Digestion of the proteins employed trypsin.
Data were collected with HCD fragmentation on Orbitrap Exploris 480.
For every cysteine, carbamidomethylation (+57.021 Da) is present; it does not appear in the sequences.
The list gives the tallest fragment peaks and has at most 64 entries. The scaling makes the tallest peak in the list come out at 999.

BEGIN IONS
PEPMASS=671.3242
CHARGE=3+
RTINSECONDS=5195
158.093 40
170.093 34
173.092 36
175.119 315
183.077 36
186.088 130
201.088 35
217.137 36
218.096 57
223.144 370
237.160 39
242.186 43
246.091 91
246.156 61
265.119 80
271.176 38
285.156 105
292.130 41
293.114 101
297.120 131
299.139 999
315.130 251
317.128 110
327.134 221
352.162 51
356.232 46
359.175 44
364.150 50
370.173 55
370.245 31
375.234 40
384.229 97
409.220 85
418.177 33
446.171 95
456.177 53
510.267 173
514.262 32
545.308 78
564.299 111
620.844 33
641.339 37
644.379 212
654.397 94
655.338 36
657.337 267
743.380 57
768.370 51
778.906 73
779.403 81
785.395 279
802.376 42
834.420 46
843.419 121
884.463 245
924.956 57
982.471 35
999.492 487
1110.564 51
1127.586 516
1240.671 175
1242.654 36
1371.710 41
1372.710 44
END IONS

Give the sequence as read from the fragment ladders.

The precursor is at m/z 671.3242, its charge is 3+, and its neutral mass is 2010.951 Da.

The y ions, taken from the C-terminus, build up from water plus a proton (19.018):
y1 175.119: +156.101 = R
y2 246.156: +71.037 = A
y3 409.220: +163.064 = Y
y4 510.267: +101.047 = T
y5 657.337: +147.070 = F
y6 785.395: +128.058 = Q
y7 884.463: +99.068 = V
y8 999.492: +115.029 = D
y9 1127.586: +128.094 = K
y10 1240.671: +113.085 = L/I
y11 1371.710: +131.039 = M
Delta (MH+ - last y): 640.25 = a gap, left open

b series | from N-terminus | start H+ (1.007):
b2 327.134: +326.127 = maybe Y + Y
b3 456.177: +129.043 = E

b 456.177 plus y 1371.710 differs from the neutral mass plus two protons by 185.08 = perhaps A + N, or G + Q (order unknown)

What the steps support is <gap 326.127>E<gap 185.08>MLKDVQFTYAR; they leave the rest open. Read L as L or I.

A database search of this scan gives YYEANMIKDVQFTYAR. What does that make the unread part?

326.127 Da is YY, whose residues add up to 326.127.
185.08 Da is AN, whose residues add up to 185.080.
The whole peptide comes to 2010.951 Da, against 2010.951 measured.

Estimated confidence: 99%
Fragment ions:
mz,ion
158.093,y1-NH3
173.092,EA-CO internal
175.119,y1
183.077,EA-H2O internal
186.088,AN internal
201.088,EA internal
218.096,NM-CO internal
242.186,IK internal
246.091,NM internal
246.156,y2
265.119,TY internal
293.114,YE internal
297.120,EAN-H2O internal
299.139,a2
315.130,EAN internal
317.128,ANM internal
327.134,b2
359.175,NMI internal
364.150,YEA internal
409.220,y3
446.171,EANM internal
456.177,b3
510.267,y4
564.299,y9²⁺
620.844,y10²⁺
657.337,y5
743.380,y12²⁺
768.370,y6-NH3
778.906,y13²⁺
779.403,y13²⁺ isotope
785.395,y6
802.376,b13²⁺
834.420,y14-H2O²⁺
843.419,y14²⁺
884.463,y7
924.956,y15²⁺
982.471,y8-NH3
999.492,y8
1110.564,y9-NH3
1127.586,y9
1240.671,y10
1371.710,y11
1372.710,y11 isotope